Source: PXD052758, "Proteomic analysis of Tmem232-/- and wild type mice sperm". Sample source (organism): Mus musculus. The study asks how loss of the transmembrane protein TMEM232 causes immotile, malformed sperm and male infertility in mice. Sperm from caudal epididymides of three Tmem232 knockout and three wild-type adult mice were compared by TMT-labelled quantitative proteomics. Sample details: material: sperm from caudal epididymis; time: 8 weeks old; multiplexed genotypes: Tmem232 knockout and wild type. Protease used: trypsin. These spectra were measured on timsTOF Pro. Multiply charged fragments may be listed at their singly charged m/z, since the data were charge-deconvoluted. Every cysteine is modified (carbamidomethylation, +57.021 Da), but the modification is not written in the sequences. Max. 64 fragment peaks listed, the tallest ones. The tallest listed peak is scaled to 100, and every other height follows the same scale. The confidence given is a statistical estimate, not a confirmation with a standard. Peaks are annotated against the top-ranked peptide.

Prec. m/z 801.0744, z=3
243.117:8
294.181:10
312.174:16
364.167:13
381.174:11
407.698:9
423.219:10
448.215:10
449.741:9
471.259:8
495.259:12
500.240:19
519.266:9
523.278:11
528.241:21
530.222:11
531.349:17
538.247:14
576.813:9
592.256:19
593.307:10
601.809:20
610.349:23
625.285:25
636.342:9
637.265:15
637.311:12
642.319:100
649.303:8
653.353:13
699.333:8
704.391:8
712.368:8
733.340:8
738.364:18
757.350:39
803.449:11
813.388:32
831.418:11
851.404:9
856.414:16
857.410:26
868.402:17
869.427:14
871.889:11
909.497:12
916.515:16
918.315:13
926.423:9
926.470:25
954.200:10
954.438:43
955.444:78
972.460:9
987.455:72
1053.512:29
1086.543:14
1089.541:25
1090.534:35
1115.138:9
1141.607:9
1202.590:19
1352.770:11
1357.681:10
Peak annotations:
  642.319 y6
  757.350 y7
  856.414 y8
  987.455 y9
  813.388 b8
  926.470 b9
  1089.541 b10
  601.809 b11^2+
  528.241 y5-NH3
  625.285 y6-NH3
  381.174 internal PDAP
Suggested sequence: FHTALDGALYLLVMVDPDAPSR (90%)
Modifications: none
Error: -5.6 ppm
Bond coverage: 8 of 21
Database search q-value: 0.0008
Protein match: Phosphatidylethanolamine-binding protein 4 (Pebp4, Q9D9G2)
Position in protein: 103-124
Species: Mus musculus
Order not shown by the fragments: F1-A8, L12-V13, P17-R22